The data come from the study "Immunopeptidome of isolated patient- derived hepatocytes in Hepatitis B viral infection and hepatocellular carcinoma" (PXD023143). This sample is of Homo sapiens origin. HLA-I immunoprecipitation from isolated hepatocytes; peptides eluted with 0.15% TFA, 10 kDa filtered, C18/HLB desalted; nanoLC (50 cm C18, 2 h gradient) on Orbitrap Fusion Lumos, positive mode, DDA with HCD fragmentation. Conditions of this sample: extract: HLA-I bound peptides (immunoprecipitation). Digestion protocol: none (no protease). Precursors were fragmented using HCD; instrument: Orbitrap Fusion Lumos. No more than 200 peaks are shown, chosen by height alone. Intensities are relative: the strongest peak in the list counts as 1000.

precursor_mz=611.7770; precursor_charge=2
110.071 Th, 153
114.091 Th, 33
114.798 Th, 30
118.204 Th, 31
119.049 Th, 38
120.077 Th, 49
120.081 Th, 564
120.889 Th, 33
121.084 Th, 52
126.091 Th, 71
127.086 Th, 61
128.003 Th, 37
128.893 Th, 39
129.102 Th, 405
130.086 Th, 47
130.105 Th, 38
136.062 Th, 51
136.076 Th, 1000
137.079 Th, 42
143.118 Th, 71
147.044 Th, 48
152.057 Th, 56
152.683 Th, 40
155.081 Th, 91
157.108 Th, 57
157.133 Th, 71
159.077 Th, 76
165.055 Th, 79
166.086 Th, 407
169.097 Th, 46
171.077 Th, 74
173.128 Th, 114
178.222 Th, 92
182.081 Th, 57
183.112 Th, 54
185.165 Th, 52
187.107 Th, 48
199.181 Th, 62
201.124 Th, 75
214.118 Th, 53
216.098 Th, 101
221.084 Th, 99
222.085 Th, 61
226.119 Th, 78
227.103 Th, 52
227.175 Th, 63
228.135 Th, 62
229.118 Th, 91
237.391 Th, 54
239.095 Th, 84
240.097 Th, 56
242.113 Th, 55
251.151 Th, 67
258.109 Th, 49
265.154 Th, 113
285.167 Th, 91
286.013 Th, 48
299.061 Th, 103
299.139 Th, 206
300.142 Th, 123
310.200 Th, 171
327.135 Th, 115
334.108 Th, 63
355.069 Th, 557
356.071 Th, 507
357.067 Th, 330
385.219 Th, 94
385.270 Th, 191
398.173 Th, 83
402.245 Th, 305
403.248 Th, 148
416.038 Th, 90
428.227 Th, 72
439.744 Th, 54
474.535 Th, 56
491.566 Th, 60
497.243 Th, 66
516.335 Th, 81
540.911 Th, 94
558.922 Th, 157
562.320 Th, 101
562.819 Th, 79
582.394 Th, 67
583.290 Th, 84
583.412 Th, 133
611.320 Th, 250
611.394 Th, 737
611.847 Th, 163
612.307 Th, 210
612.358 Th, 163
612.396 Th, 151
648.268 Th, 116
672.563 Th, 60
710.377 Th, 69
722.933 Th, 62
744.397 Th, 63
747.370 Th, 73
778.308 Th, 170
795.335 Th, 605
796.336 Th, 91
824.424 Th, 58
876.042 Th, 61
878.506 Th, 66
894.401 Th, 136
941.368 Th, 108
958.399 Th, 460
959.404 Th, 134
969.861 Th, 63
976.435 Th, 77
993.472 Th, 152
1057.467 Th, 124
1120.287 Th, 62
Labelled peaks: 120.08 [imm(F)]; 121.08 [imm(F) 13C]; 136.08 [imm(Y)]; 137.08 [imm(Y) 13C]; 166.09 [y1]; 265.15 [y2]; 398.17 [b6²⁺]; 648.27 [b5]; 778.31 [b6-NH3]; 795.34 [b6]; 796.34 [b6 13C]; 894.40 [b7-CH4SO]; 941.37 [b7-NH3]; 958.40 [b7]; 959.40 [b7 13C]; 993.47 [b8-CH4SO]; 1057.47 [b8]
Possible peptides:
  KEM[Oxidation]ENFYVF [99%]
Molecular formula: C57H79N11O17S
Monoisotopic mass: 1221.5376 Da
Error: +1.5 ppm
Backbone bonds with an ion: 4 of 8
Protein: Amphoterin-induced protein 2 (AMIGO2, Q86SJ2)
Protein positions: 335-343
Species: Homo sapiens
Order not shown by the fragments: K1-N5